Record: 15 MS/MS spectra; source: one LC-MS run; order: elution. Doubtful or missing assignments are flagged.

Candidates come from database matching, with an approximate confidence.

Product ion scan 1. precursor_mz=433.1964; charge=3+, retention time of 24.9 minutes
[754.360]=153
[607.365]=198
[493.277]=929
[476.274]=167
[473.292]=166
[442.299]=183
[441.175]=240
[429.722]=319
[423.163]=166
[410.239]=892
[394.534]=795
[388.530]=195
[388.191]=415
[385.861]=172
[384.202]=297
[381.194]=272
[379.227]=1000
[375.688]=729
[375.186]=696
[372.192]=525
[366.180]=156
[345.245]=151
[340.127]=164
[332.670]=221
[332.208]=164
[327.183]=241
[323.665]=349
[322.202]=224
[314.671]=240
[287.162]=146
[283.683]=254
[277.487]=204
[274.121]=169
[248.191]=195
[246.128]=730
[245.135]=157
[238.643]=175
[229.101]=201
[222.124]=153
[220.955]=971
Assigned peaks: y4 at 322.202, y5 +G at 379.227, y6 +P at 476.274, y6^2 at 238.643, b3 +SDH at 340.127, b4 +T at 441.175, b4-18 at 423.163
Likeliest peptide: SDHTLTS(ph)PGGGGK(+4) (prob. 50%) or SDHTLT(ph)SPGGGGK(+4) (prob. 20%)

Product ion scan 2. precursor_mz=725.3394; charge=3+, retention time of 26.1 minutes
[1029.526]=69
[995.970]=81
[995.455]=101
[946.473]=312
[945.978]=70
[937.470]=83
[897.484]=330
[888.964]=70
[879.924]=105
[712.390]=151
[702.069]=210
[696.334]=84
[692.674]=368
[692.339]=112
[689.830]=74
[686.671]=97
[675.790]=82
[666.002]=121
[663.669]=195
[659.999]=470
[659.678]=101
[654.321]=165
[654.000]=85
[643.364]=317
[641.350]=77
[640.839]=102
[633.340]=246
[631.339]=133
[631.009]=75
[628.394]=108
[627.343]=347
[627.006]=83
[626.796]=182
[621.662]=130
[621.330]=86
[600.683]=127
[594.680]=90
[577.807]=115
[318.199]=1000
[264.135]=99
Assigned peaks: y2 +HR(+6) at 318.199, y5 +PLD at 643.364, y11^2 at 689.830, y16^2 at 995.455, y6-98 at 712.390, y11-98^2 at 640.839, y16-98^2 at 946.473, b3-18 at 264.135, b16-98^2 at 879.924, precursor-98^3 at 692.674
Likeliest peptide: SPPSQK(+4)S(ph)PHDSK(+4)S(ph)PLDHR(+6) (prob. 70%) or SPPS(ph)QK(+4)SPHDSK(+4)S(ph)PLDHR(+6) (prob. 20%)

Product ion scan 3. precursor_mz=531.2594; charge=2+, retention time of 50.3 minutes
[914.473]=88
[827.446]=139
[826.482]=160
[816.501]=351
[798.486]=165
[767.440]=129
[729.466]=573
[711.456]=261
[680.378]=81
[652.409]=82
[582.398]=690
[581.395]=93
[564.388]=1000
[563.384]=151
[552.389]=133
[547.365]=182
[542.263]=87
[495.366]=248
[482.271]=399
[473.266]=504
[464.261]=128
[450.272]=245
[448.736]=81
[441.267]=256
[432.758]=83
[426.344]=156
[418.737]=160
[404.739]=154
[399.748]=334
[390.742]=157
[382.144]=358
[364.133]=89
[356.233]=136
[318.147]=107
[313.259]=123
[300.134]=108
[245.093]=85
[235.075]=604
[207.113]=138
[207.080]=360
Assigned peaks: y2 +K(+4)R(+6) at 313.259, y3 +L at 426.344, y5 +SS(ph) at 680.378, y6 +F at 827.446, y7 +S at 914.473, b2 +M(ox)S at 235.075, b3 +F at 382.144, y4-98 at 495.366, y5-98 at 582.398, y6-98 at 729.466, y7-98 at 816.501, y7-18^2 at 448.736, b3-64 at 318.147, b3-18 at 364.133, a2 at 207.080, precursor-98^2 at 482.271
Likeliest peptide: M(ox)SFSS(ph)LK(+4)R(+6) (prob. 98%)

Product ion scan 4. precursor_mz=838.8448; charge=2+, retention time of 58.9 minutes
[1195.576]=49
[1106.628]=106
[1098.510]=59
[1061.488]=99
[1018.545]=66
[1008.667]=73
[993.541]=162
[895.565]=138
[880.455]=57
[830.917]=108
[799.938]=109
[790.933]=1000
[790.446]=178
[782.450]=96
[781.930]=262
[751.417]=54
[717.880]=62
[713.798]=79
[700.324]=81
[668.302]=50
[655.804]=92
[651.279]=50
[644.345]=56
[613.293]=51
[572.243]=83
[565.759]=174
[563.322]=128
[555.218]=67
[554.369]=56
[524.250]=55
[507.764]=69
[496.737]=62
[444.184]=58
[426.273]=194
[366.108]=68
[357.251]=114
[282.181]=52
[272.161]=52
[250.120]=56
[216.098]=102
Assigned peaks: y5 at 613.293, y6 +S at 700.324, y9 +PTY at 1061.488, y12^2 +PTS(ph) at 713.798, y10-98^2 at 565.759
Likeliest peptide: YSPTS(ph)PTYSPTS(ph)PK(+4) (prob. 40%) or YSPTS(ph)PTYSPT(ph)SPK(+4) (prob. 5%)

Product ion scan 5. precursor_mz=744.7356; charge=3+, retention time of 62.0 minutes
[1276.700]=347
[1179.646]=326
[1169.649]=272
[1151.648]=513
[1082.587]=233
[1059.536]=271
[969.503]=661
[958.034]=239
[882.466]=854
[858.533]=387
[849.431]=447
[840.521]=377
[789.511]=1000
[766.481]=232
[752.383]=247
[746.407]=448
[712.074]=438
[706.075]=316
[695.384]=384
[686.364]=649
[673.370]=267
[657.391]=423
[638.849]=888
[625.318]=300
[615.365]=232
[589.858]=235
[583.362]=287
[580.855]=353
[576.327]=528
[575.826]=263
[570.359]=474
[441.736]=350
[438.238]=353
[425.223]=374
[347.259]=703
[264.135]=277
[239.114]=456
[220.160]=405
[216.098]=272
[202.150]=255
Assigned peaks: y3 +PVK(+4) at 347.259, y8 at 882.466, y8^2 at 441.736, y9 +S at 969.503, y10 +L at 1082.587, y11 +P at 1179.646, y12 +P at 1276.700, y12^2 at 638.849, b2 +K(+4)S at 220.160, b7 at 657.391, b8 +K(+4) at 789.511, y12-98^2 at 589.858, y13-98^2 at 673.370, y19-98^2 at 958.034, b2-18 at 202.150, b9-98 at 858.533, b12-98^2 at 583.362, precursor-98^3 at 712.074, PSGPV internal at 438.238, PSGPVK(+4) internal at 570.359
Likeliest peptide: K(+4)SPSGPVK(+4)S(ph)PPLSPVGTT(ph)PVK(+4) (prob. 65%) or K(+4)SPSGPVK(+4)S(ph)PPLSPVGT(ph)TPVK(+4) (prob. 25%)

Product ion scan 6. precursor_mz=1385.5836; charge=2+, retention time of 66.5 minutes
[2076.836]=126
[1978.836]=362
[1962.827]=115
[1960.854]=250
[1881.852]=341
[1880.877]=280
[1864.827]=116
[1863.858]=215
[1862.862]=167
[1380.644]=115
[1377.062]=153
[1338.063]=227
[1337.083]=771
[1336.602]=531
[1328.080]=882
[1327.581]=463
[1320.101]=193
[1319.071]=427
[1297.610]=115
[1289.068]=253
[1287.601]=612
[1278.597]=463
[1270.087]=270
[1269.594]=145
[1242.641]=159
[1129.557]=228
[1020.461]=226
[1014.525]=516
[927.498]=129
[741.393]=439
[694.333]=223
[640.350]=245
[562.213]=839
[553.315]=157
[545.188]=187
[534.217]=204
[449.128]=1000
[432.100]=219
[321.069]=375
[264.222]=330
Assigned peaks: y2 +IK(+4) at 264.222, y5 +SSD at 553.315, y6 +S at 640.350, y7 +T at 741.393, y9 +SV at 927.498, y10 +S at 1014.525, y11 +D at 1129.557, y12 +L at 1242.641, y20 at 2076.836, b2 +C(cam)C(cam) at 321.069, b3 +Q at 449.128, b4 +L at 562.213, b5 +K(+4) at 694.333, b9 at 1020.461, y20-98 at 1978.836, b3-17 at 432.100, b4-17 at 545.188, a4 at 534.217, precursor-98^2 at 1336.602, precursor-17^2 at 1377.062
Likeliest peptide: C(cam)C(cam)QLK(+4)PGGDS(ph)SSS(ph)LDSSVTSSSDIK(+4) (prob. 20%) or C(cam)C(cam)QLK(+4)PGGDS(ph)S(ph)SSLDSSVTSSSDIK(+4) (prob. 20%) or C(cam)C(cam)QLK(+4)PGGDSSS(ph)S(ph)LDSSVTSSSDIK(+4) (prob. 15%) or C(cam)C(cam)QLK(+4)PGGDSS(ph)SS(ph)LDSSVTSSSDIK(+4) (prob. 15%)

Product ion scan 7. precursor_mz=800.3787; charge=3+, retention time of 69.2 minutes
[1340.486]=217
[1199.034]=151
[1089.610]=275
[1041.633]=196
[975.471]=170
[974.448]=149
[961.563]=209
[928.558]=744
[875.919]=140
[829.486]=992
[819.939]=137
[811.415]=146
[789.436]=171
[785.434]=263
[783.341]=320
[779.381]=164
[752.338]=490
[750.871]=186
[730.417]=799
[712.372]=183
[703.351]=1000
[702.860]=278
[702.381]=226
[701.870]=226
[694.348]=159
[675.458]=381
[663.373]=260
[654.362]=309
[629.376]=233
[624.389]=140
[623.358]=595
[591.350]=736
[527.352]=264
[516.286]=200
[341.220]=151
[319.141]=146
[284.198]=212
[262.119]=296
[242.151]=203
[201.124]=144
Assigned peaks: y4 at 516.286, y5 +L at 629.376, y6 +T at 730.417, y7 +V at 829.486, y8 +V at 928.558, y9 +I at 1041.633, y15^2 at 785.434, b2 +FN at 262.119, b3 +G at 319.141, y11-18^2 at 591.350, y16-98^2 at 819.939, b13-18 at 1340.486, VT internal at 201.124
Likeliest peptide: FNGESQS(ph)PGESGTIVVTLNNHK(+4) (prob. 85%)

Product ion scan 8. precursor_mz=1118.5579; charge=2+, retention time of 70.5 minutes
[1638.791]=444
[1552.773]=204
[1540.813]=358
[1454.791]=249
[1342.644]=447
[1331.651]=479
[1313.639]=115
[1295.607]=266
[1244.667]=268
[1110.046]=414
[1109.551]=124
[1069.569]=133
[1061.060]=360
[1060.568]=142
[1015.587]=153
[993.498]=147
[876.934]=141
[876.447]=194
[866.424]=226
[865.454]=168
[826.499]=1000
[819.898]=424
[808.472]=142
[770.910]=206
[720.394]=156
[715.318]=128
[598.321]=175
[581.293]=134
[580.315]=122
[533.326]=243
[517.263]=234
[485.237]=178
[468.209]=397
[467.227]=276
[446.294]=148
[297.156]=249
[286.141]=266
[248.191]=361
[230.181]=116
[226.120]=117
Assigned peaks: y2 +PK(+4) at 248.191, y4 +PT at 446.294, y5 +S at 533.326, y8 +PPV at 826.499, y9 +S(ph) at 993.498, y12 +PHD at 1342.644, y15 +PQA at 1638.791, y15^2 at 819.898, y16^2 +I at 876.447, b5 at 485.237, b6 +I at 598.321, y2-18 at 230.181, y12-98 at 1244.667, y15-98 at 1540.813, y15-98^2 at 770.910, b5-18 at 467.227, b5-17 at 468.209, b6-18 at 580.315, b6-17 at 581.293, precursor-98^2 at 1069.569, precursor-18^2 at 1109.551, precursor-17^2 at 1110.046, PQ internal at 226.120, LGD internal at 286.141, PQA internal at 297.156
Likeliest peptide: QALGDIPQAPHDS(ph)PPVSPTPK(+4) (prob. 90%)

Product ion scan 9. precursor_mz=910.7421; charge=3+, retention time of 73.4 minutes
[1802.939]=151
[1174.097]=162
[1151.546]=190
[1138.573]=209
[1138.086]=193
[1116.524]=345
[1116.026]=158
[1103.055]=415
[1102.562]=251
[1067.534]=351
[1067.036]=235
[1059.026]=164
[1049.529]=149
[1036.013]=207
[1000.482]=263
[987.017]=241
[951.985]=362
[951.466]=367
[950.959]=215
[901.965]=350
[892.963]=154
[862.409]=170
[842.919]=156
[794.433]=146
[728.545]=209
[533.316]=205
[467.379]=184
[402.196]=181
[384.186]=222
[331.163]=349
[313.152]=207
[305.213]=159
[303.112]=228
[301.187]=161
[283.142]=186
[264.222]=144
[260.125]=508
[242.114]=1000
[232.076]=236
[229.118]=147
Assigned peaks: y2 +LK(+4) at 264.222, y4 +AK(+4) at 467.379, y6 +EK(+4) at 728.545, b3 +TSA at 260.125, b4 +A at 331.163, b5 +A at 402.196, y14-98^2 at 842.919, y16-98^2 at 950.959, y17-98^2 at 1000.482, y18-98^2 at 1036.013, y19-98^2 at 1116.026, y20-98^2 at 1151.546, b3-18 at 242.114, b4-18 at 313.152, b5-18 at 384.186, DL internal at 229.118, AC(cam) internal at 232.076, AAC(cam) internal at 303.112, y16-98^2 isotope at 951.466, y19-98^2 isotope at 1116.524
Likeliest peptide: TSAAAC(cam)AVTDLS(ph)DDS(ph)DFDEK(+4)AK(+4)LK(+4) (prob. 80%) or TSAAAC(cam)AVT(ph)DLSDDS(ph)DFDEK(+4)AK(+4)LK(+4) (prob. 5%)

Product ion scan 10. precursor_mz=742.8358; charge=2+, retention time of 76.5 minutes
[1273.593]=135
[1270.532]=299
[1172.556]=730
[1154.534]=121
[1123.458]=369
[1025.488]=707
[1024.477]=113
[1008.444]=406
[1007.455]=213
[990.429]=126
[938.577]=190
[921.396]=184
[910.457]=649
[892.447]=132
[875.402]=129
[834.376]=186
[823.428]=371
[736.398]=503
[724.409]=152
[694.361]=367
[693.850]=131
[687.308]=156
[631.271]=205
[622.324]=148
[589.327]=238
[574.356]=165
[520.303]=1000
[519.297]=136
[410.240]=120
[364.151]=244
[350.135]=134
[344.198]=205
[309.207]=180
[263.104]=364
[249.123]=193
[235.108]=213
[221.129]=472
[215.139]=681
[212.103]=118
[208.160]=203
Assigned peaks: y2 +GK(+4) at 208.160, y3 +T at 309.207, y5 +PN at 520.303, y6 +S(ph) at 687.308, y7 +F at 834.376, y8 +S at 921.396, y9 +S at 1008.444, y10 +D at 1123.458, y11 +F at 1270.532, b2 +LT at 215.139, y6-98 at 589.327, y7-98 at 736.398, y8-98 at 823.428, y9-98 at 910.457, y9-18 at 990.429, y10-98 at 1025.488, y11-98 at 1172.556, y12-98 at 1273.593, b3-18 at 344.198, precursor-98^2 at 693.850, PN internal at 212.103, TF-28 internal at 221.129, SF internal at 235.108, TF internal at 249.123, FD internal at 263.104, FDS internal at 350.135, TFD internal at 364.151
Likeliest peptide: LTFDSSFS(ph)PNTGK(+4) (prob. 99%)

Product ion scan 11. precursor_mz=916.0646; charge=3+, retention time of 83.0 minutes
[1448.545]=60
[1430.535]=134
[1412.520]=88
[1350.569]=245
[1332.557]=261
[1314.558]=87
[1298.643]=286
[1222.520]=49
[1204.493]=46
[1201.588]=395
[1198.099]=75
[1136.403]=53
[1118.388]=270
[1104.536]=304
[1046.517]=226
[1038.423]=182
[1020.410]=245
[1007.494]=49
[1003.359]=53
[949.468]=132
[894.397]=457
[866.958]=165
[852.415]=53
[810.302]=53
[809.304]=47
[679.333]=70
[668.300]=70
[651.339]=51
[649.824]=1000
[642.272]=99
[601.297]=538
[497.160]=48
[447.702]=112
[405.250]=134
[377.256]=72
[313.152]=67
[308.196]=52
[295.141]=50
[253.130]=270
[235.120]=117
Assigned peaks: y2 +PH at 253.130, y6 at 668.300, y8 +PE at 894.397, y8^2 at 447.702, y10 +PL at 1104.536, y11 +P at 1201.588, y11^2 at 601.297, y12 +P at 1298.643, y12^2 at 649.824, b9 at 1136.403, b12 +PSQ at 1448.545, y2-18 at 235.120, b8-18 at 1003.359, b9-98 at 1038.423, b9-18 at 1118.388, b12-98 at 1350.569, b12-18 at 1430.535, PSQ-18 internal at 295.141, PPL internal at 308.196, PSQ internal at 313.152, PPPL internal at 405.250, HDED internal at 497.160, PEGTQE internal at 642.272
Likeliest peptide: EVS(ph)LMHDEDPSQPPPLPEGTQEPH (prob. 90%)

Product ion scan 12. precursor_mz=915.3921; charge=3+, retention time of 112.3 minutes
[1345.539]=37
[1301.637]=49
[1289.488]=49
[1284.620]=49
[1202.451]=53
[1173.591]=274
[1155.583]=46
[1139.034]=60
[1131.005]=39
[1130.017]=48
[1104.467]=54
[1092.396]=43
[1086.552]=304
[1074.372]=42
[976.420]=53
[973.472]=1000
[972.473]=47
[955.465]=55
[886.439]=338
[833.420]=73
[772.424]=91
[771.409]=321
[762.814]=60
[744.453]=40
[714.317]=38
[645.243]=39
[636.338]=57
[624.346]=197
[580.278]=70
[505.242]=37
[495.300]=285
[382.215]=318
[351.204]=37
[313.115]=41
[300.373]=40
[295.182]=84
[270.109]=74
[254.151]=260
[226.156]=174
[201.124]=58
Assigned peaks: y2 +NR(+6) at 295.182, y3 +S at 382.215, y4 +I at 495.300, y5 +E at 624.346, y6 +F at 771.409, y7 +D at 886.439, y8 +S at 973.472, y9 +L at 1086.552, y10 +S at 1173.591, y11 +Q at 1301.637, b3 +GPV at 254.151, b4 +P at 351.204, b7 +GDL at 636.338, y8-18 at 955.465, y10-18 at 1155.583, y11-17 at 1284.620, b6-18 at 505.242, b9-98 at 833.420, b13-98 at 1345.539, a3 at 226.156, SL internal at 201.124, PGD internal at 270.109
Likeliest peptide: GPVPGDLS(ph)QTS(ph)EDQSLSDFEISNR(+6) (prob. 60%) or GPVPGDLS(ph)QT(ph)SEDQSLSDFEISNR(+6) (prob. 25%) or GPVPGDLSQT(ph)S(ph)EDQSLSDFEISNR(+6) (prob. 15%)

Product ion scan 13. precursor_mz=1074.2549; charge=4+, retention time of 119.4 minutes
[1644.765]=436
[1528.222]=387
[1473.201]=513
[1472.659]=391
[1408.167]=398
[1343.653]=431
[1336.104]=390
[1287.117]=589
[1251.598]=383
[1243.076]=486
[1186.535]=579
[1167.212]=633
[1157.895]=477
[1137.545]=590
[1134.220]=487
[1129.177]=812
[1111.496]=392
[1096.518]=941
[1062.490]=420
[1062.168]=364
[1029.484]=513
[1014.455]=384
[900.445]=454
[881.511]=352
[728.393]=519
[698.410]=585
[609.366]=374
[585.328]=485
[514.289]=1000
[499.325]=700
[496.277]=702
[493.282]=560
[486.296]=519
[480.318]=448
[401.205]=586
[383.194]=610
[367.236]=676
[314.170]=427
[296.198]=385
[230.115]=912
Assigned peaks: y4 at 499.325, y6 +ND at 728.393, y8 +GD at 900.445, y9 +E at 1029.484, b3 +LAE at 314.170, b4 +S at 401.205, b5 +L at 514.289, b7 +LA at 698.410, y20-98^2 at 1186.535, y21-98^2 at 1243.076, y23-98^2 at 1336.104, b4-18 at 383.194, b5-18 at 496.277, b6-18 at 609.366, a5 at 486.296
Likeliest peptide: LAESLLALSQQEELADLPK(+4)DYLLS(ph)ES(ph)EDEGDNDGER(+6)K(+4) (prob. 55%) or LAESLLALSQQEELADLPK(+4)DY(ph)LLS(ph)ESEDEGDNDGER(+6)K(+4) (prob. 25%) or LAESLLALSQQEELADLPK(+4)DY(ph)LLSES(ph)EDEGDNDGER(+6)K(+4) (prob. 10%)

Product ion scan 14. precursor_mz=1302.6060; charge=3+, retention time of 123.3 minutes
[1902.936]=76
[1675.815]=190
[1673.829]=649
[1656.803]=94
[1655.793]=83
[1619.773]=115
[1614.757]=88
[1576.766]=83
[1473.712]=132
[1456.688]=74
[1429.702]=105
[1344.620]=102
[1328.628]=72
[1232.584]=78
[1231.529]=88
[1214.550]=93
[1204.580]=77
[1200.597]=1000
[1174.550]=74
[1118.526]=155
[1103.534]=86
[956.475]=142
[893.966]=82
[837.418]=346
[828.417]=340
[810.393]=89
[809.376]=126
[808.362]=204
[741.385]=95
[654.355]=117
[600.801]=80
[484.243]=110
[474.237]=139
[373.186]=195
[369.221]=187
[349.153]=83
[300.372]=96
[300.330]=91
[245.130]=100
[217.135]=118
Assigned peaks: y3 +TSR(+6) at 369.221, y4 +D at 484.243, y6 +GL at 654.355, y7 +S at 741.385, y8 +S at 828.417, y9 +Q at 956.475, y10 +F at 1103.534, y11 +P at 1200.597, y11^2 at 600.801, y13 +QT at 1429.702, y14 +F at 1576.766, y15 +P at 1673.829, y15^2 at 837.418, y16^2 +L at 893.966, b3 +GQY at 349.153, y15-18 at 1655.793, y15-17 at 1656.803, b8-98 at 808.362, b11-98 at 1118.526, b12-98 at 1232.584, b14-98 at 1473.712, PF-28 internal at 217.135, PF internal at 245.130, PFQ internal at 373.186, PFQT internal at 474.237
Likeliest peptide: GQYYGGS(ph)LPNVNQIGSGTMDLPFQTPFQSSGLDTSR(+6) (prob. 85%)

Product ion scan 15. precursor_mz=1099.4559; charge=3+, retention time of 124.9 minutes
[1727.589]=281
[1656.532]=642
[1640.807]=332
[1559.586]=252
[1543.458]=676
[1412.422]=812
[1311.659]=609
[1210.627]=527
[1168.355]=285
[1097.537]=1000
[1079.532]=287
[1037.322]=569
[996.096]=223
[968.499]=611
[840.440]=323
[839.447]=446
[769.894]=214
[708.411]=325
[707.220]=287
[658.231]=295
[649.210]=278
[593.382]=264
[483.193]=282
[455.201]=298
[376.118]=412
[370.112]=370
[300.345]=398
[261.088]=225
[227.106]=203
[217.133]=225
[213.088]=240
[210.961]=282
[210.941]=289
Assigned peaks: y5 at 593.382, y6 +D at 708.411, y7 +M at 839.447, y8 +E at 968.499, y9 +E at 1097.537, y10 +L at 1210.627, y11 +T at 1311.659, y14 +AEE at 1640.807, b9 at 1037.322, b10 +M at 1168.355, b11^2 +E at 649.210, b12 +D at 1412.422, b13 +M at 1543.458, b14 +I at 1656.532, b15 +A at 1727.589, y9-18 at 1079.532, MED internal at 376.118
Likeliest peptide: HADNS(ph)SDTEMEDMIAEETLEEMDSELLK(+4) (prob. 45%) or HADNSS(ph)DTEMEDMIAEETLEEMDSELLK(+4) (prob. 45%) or HADNSSDT(ph)EMEDMIAEETLEEMDSELLK(+4) (prob. 10%)

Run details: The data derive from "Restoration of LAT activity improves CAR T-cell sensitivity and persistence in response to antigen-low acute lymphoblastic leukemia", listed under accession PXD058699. Organism of origin: Homo sapiens. Experimental condition: strain: Jurkat (CD22BBz CAR clone) co-incubated with NALM6; material: cells; time: 15 min co-incubation; extract: phosphopeptides (TiO2 and Fe-NTA enrichment); fraction: high pH fraction 11. Proteolysis: trypsin. The peptide ions were fragmented by HCD; the mass spectrometer was Q Exactive HF-X.